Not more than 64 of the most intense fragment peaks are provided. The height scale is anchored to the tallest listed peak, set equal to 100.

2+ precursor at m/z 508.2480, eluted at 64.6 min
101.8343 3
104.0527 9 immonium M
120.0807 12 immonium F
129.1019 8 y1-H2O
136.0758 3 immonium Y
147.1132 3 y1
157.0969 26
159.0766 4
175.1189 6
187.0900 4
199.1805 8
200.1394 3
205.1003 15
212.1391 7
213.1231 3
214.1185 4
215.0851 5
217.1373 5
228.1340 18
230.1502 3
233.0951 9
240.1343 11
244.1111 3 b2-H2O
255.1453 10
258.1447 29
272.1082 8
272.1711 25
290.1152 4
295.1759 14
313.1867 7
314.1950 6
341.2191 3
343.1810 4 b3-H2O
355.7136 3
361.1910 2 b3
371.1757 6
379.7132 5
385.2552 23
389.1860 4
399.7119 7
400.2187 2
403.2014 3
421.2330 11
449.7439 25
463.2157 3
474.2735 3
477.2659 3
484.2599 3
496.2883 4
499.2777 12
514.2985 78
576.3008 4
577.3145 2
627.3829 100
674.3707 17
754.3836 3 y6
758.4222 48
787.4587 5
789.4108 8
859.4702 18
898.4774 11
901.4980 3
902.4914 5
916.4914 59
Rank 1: FNVDYVMK [good, 90%]
Molecular formula: C47H70N10O13S
Calculated mass: 1014.4845 Da
Precursor error: -3.0 ppm
Measured neutral mass: 1014.481 Da
Residues the ladder does not order: F1-N2, D4-M7
Another precursor seems to contribute: VGTMIEIPR (2+, m/z 508.28): b2 157.0969, y1 175.1189, b3 258.1447, y2 272.1711, y3 385.2552, b4 389.1860, y4 514.2985, y5 627.3829, y6 758.4222, y7 859.4702, y8 916.4914

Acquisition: Digest: trypsin. Peptides were fragmented with HCD and the spectra were recorded on Orbitrap Exploris 480.